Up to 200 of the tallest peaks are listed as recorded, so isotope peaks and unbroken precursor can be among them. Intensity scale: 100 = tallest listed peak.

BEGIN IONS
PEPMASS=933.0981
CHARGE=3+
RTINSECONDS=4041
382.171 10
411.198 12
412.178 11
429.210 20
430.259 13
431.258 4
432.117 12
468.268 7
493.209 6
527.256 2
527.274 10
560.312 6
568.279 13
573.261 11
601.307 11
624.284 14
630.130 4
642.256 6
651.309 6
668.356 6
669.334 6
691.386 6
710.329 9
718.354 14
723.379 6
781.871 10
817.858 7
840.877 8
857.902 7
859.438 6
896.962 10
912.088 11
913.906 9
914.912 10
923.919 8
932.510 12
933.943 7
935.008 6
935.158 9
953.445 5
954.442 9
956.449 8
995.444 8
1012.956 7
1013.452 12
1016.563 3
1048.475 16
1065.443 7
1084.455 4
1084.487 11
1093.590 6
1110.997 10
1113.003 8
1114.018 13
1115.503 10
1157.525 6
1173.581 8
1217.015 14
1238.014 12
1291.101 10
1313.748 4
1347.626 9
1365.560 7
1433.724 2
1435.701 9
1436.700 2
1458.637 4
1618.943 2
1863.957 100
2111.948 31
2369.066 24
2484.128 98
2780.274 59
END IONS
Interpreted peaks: 2111.948 -> y18, 2369.066 -> y21, 429.210 -> b4, 718.354 -> b14²⁺, 411.198 -> b4-H2O, 1013.452 -> y17²⁺ isotope, 412.178 -> b4-NH3, 573.261 -> b6, 1084.487 -> y9, 913.906 -> b17-H2O²⁺, 1435.701 -> b14, 1113.003 -> y19²⁺, 1012.956 -> y17²⁺, 723.379 -> y6, 560.312 -> y5, 953.445 -> y8, 1436.700 -> b14 isotope
Best match: NSLNGSLSAQFTSKDYMDDYSANLR, good, 90%
Modifications: none
Elemental formula: C118H181N33O44S
Monoisotopic mass: 2796.2661 Da
Share of listed intensity explained: 22%
Cleavages seen: 9 of 24
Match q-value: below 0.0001
Residues whose order the peaks leave open: N1-N4, G5-S6, A9-K14, D15-Y16, S21-R25

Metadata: Material from Flavobacterium johnsoniae was analysed. Conditions of this sample: medium: CYE medium. Peptides were produced with trypsin as the protease. Instrument: timsTOF Pro.